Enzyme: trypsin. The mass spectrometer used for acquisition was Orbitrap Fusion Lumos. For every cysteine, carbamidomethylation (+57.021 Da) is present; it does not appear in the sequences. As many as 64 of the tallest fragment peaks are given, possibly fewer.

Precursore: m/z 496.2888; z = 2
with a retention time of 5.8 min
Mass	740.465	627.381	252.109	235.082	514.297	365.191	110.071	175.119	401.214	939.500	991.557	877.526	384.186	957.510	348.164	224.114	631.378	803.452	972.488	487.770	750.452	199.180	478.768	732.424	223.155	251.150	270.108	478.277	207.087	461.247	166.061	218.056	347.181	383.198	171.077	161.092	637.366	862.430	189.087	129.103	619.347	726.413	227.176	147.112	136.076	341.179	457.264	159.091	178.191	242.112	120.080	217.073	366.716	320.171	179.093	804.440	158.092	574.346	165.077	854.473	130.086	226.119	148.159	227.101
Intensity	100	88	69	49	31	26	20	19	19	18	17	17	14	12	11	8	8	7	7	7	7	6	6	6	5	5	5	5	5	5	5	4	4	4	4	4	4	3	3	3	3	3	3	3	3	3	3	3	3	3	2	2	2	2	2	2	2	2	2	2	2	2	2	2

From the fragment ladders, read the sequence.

The precursor, m/z 496.2888 with charge state 2+, has neutral mass 990.563 Da.

We read the y series from the C-terminus, starting from water plus a proton (19.018):
y1 175.119: +156.101 = R
y3 401.214: +226.095 = a gap that could be E + P
y4 514.297: +113.083 = L/I
y5 627.381: +113.084 = L/I
y6 740.465: +113.084 = L/I
y7 877.526: +137.061 = H
Delta mass, final y ion to intact peptide (MH+): 114.04 = N

b series (read from the N-terminus; start 1.007, a proton):
b2 252.109: +251.102 = a gap that could be H + N
b3 365.191: +113.082 = L/I
b4 478.277: +113.086 = L/I

The steps fix NHLLL<226.095>R, where a mass stands for residues that they leave open. Any L could be I.

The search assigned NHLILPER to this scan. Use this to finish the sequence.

The gap of 226.095 is PE, calculated 226.095.
The whole peptide comes to 990.561 Da, against 990.563 measured.

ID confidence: 99%
Peak assignments: 740.465 = y6, 627.381 = y5, 252.109 = b2, 235.082 = b2-NH3, 514.297 = y4, 365.191 = b3, 110.071 = Imm-H, 175.119 = y1, 401.214 = y3, 877.526 = y7, 384.186 = y3-NH3, 348.164 = b3-NH3, 224.114 = a2, 487.770 = p-NH3 2+, 199.180 = internal-LI-CO, 223.155 = internal-HL-CO, 251.150 = internal-HL, 478.277 = b4, 461.247 = b4-NH3, 347.181 = b3-H2O, 227.176 = internal-LI, 158.092 = y1-NH3, 227.101 = internal-PE